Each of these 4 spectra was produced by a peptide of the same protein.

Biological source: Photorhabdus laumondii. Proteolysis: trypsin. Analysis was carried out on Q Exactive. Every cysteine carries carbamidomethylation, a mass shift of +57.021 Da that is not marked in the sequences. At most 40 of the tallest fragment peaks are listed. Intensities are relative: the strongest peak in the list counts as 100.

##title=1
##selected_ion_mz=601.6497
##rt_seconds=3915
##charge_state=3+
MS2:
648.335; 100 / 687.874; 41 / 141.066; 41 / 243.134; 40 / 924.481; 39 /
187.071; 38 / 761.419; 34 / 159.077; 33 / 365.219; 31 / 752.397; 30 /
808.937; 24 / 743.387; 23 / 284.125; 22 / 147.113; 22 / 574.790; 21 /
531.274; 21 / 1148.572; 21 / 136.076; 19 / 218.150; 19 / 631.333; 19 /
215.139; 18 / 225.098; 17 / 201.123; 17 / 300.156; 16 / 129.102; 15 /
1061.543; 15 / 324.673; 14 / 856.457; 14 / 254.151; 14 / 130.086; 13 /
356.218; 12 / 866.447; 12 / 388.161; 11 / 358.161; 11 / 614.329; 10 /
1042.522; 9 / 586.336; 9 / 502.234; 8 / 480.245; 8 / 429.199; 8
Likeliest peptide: ADLELLSHYLPADFAK
Posterior probability: 99%
Peak assignments: 129.102 y1-18 | 130.086 y1-17 | 136.076 Y immonium | 147.113 y1 | 159.077 a2 | 187.071 b2 | 201.123 y2-17 | 215.139 LE-28 internal | 218.150 y2 | 225.098 SH internal | 243.134 LE internal | 284.125 PAD internal | 300.156 b3 | 324.673 y6(2+) | 356.218 LEL internal | 358.161 DLE internal | 365.219 y3 | 388.161 SHY internal | 429.199 b4 | 480.245 y4 | 502.234 PADFA internal | 531.274 y9(2+) | 574.790 y10(2+) | 631.333 y11(2+) | 648.335 y6 | 687.874 y12(2+) | 752.397 y13(2+) | 761.419 y7 | 808.937 y14(2+) | 866.447 y15(2+) | 924.481 y8 | 1042.522 b9 | 1061.543 y9 | 1148.572 y10

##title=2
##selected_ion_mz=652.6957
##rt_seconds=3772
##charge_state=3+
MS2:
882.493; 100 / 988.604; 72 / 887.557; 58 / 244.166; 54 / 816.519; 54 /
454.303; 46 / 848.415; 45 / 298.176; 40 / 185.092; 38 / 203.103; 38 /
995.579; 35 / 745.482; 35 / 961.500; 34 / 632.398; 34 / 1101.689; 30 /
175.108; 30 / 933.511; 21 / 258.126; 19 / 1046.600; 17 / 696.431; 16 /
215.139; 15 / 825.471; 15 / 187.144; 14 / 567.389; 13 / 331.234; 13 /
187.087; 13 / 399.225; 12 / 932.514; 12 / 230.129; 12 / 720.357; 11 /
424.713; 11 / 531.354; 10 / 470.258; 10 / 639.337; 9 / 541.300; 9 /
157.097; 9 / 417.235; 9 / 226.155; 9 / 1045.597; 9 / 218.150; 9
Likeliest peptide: FKESVEQILGEELPLPK
Posterior probability: 99%
Peak assignments: 226.155 y2-18 | 244.166 y2 | 424.713 b7(2+) | 454.303 y4 | 470.258 VEQI internal | 567.389 y5 | 696.431 y6 | 720.357 b6 | 825.471 y7 | 848.415 b7 | 882.493 y8 | 933.511 a8 | 961.500 b8 | 995.579 y9
Probable second peptide in the scan: TTLTAAITTVLAK/2 at m/z 652.40, with 203.103 b2 | 218.150 y2 | 331.234 y3 | 417.235 b4 | 531.354 y5 | 632.398 y6 | 745.482 y7 | 816.519 y8 | 887.557 y9 | 988.604 y10 | 1101.689 y11

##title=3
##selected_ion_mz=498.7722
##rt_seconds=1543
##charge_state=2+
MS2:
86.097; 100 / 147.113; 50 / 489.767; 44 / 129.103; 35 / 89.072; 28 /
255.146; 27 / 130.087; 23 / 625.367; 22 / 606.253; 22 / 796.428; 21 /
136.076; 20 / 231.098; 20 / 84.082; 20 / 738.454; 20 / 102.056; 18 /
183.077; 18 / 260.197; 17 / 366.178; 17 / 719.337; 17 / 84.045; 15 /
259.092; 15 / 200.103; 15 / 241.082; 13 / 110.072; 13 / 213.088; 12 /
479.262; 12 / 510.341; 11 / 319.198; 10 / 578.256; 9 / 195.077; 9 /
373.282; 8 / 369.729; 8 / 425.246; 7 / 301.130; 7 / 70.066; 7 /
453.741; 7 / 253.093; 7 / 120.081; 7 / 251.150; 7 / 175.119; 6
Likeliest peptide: EEIDHLLK
Posterior probability: 99%
Peak assignments: 84.045 E-18 immonium | 84.082 K-17 immonium | 86.097 L/I immonium | 102.056 a1 | 110.072 H immonium | 129.103 y1-18 | 130.087 y1-17 | 147.113 y1 | 231.098 a2 | 241.082 b2-18 | 251.150 HL internal | 253.093 DH internal | 259.092 b2 | 260.197 y2 | 366.178 IDH internal | 369.729 y6(2+) | 373.282 y3 | 425.246 y7-18(2+) | 479.262 IDHL internal | 489.767 parent-18(2+) | 510.341 y4 | 606.253 b5-18 | 625.367 y5 | 719.337 b6-18 | 738.454 y6

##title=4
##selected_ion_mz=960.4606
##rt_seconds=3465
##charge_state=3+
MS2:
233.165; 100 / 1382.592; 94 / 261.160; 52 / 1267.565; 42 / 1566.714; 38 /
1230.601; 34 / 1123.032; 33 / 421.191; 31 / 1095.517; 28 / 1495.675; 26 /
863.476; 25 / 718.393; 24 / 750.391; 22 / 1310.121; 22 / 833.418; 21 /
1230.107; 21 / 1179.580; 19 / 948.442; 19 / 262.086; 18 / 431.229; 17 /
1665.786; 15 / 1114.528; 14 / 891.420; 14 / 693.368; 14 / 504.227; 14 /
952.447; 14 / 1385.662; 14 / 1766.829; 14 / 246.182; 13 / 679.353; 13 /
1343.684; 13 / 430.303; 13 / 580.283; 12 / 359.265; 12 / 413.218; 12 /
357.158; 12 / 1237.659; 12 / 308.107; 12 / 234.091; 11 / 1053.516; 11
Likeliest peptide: LFCTLGGNIHTVAIDGDFDDCQALVK
Posterior probability: 99%
Peak assignments: 233.165 a2 | 234.091 CT-28 internal | 246.182 y2 | 261.160 b2 | 262.086 CT internal | 308.107 FC internal | 359.265 y3 | 421.191 b3 | 430.303 y4 | 504.227 b4-18 | 718.393 y6 | 833.418 y7 | 948.442 y8 | 952.447 y17(2+) | 1095.517 y9 | 1114.528 y21-17(2+) | 1123.032 y21(2+) | 1179.580 y22(2+) | 1230.107 y23(2+) | 1230.601 y23(2+) iso1 | 1267.565 y11 | 1310.121 y24(2+) | 1382.592 y12 | 1495.675 y13 | 1566.714 y14 | 1665.786 y15 | 1766.829 y16

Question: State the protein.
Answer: Threonine synthase (thrC, A0A6L9JS78).

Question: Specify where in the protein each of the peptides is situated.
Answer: EEIDHLLK (41-48), LFCTLGGNIHTVAIDGDFDDCQALVK (169-194), FKESVEQILGEELPLPK (382-398), ADLELLSHYLPADFAK (404-419).

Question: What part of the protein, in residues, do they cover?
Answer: A total of 67 of 432 residues (16%).